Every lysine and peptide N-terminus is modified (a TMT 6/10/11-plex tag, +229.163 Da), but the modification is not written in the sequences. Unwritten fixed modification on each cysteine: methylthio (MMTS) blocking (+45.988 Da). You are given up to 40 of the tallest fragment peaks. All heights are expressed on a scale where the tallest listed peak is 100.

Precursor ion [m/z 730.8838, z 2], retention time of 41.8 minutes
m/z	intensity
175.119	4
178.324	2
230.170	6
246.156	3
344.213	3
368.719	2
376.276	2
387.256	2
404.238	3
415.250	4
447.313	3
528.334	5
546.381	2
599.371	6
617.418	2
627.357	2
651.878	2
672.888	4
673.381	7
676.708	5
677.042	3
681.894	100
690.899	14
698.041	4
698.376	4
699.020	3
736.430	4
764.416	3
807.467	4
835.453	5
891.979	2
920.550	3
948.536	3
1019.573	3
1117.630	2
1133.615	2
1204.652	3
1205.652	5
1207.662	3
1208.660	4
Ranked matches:
  NALAHALQS[Phospho]AR (prob. 0.99)
Modifications: phosphorylation on S9; Elemental formula: C56[13C]4H103N19[15N]O20P; Monoisotopic mass: 1459.7500 Da; Precursor error: +2.1 ppm; Share of listed intensity explained: 69%; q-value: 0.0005; Measured neutral mass: 1459.753 Da
Marked peaks: [(175.119, "y1"), (230.170, "tag ion"), (246.156, "y2"), (344.213, "b1"), (368.719, "b5 2+"), (387.256, "a2"), (404.238, "b6 2+"), (415.250, "b2"), (528.334, "b3"), (599.371, "b4"), (627.357, "y6-H3PO4"), (681.894, "parent-H3PO4 2+"), (736.430, "b5"), (764.416, "y7-H3PO4"), (807.467, "b6"), (835.453, "y8-H3PO4"), (920.550, "b7"), (948.536, "y9-H3PO4"), (1019.573, "y10-H3PO4"), (1117.630, "b9-H3PO4")]

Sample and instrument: Source species: Mus musculus. The enzyme used for digestion was trypsin. Spectra from Orbitrap Fusion Lumos.